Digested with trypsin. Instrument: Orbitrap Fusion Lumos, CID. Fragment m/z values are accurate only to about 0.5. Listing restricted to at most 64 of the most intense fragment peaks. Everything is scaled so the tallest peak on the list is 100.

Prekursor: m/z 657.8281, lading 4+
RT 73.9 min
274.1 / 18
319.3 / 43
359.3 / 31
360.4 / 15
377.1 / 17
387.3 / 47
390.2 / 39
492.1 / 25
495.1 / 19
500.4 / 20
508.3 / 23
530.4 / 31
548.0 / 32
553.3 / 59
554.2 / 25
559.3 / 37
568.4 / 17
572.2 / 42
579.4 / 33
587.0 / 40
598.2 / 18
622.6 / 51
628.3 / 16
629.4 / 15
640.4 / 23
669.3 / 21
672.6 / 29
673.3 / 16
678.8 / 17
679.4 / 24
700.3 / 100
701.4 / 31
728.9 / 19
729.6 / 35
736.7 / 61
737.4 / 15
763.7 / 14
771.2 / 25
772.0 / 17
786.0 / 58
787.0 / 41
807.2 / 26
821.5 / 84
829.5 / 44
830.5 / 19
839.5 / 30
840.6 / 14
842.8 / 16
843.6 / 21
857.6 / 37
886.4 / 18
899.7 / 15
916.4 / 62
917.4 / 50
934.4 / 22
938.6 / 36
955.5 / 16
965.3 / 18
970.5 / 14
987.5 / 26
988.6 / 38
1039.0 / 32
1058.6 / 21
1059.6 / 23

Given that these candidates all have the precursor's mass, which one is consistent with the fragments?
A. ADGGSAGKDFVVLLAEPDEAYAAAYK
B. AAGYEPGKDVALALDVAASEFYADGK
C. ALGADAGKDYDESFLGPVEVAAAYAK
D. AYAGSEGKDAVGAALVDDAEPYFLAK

B fits best. b and y ions with a match: 3 for A, 24 for B, 0 for C and 4 for D.

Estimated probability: 99%
Labelled peaks:
y3 +DGK	319.3
y4 +A	390.2
y5 +Y	553.3
y6 +F	700.3
y7 +E	829.5
y8 +S	916.4
y9 +A	987.5
y10 +A	1058.6
y11²⁺ +V	579.4
y14²⁺ +ALD	728.9
b5	492.1
b10	988.6
b10²⁺	495.1
b11 +A	1059.6
b11²⁺	530.4
b12²⁺ +L	587.0
b13²⁺ +A	622.6
b14²⁺ +L	678.8
b15²⁺ +D	736.7
b20²⁺	965.3
b21²⁺ +F	1039.0
b7-H2O	628.3
b10-H2O or y9-NH3	970.5
y5 isotope	554.2
y6 isotope	701.4
y7 isotope	830.5